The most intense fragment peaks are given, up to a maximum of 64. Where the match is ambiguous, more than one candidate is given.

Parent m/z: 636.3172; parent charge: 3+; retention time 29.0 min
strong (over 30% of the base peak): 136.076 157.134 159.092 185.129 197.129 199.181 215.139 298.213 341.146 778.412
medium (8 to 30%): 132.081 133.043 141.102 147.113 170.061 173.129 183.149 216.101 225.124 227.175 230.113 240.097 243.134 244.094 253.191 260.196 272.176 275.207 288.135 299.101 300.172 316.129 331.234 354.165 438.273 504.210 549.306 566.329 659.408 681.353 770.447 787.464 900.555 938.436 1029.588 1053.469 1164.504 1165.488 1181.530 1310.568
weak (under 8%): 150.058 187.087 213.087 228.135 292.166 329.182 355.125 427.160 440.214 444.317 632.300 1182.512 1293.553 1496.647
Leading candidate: IALIWEQDC[+57.0215]PDQYKK (99%)
Formula: C86H131N21O26S
Calculated mass: 1905.9295 Da
Mass error: +0.1 ppm
Intensity explained: 63%
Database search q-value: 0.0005
Taxon: Plasmodium falciparum
Fragment ions:
| m/z | ion |
|---|---|
| 133.043 | imm(C(cam)) |
| 136.076 | imm(Y) |
| 147.113 | y(1) |
| 157.134 | a(2) |
| 159.092 | imm(W) |
| 185.129 | b(2) |
| 199.181 | internal LI-28 |
| 213.087 | internal PD |
| 227.175 | internal LI |
| 244.094 | internal QD |
| 272.176 | internal IW-28 |
| 275.207 | y(2) |
| 288.135 | internal WE-28 |
| 292.166 | internal YK |
| 298.213 | b(3) |
| 300.172 | internal IW |
| 316.129 | internal WE |
| 341.146 | internal PDQ |
| 438.273 | y(3) |
| 504.210 | internal PDQY |
| 549.306 | y(4)-17 |
| 566.329 | y(4) |
| 632.300 | internal PDQYK |
| 681.353 | y(5) |
| 778.412 | y(6) |
| 938.436 | y(7) |
| 1053.469 | y(8) |
| 1164.504 | y(9)-17 |
| 1181.530 | y(9) |
| 1293.553 | y(10)-17 |
| 1310.568 | y(10) |
| 1496.647 | y(11) |

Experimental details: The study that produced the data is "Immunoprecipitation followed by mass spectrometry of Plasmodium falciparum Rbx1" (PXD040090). Material from Plasmodium falciparum 3D7 was analysed. The sample: genotype: episomal PfRbx1-myc expression; treatment: Myc-Trap immunoprecipitation; extract: anti-Myc immunoprecipitate eluate. The digesting enzyme was trypsin. Run on Q Exactive HF, fragmented with HCD.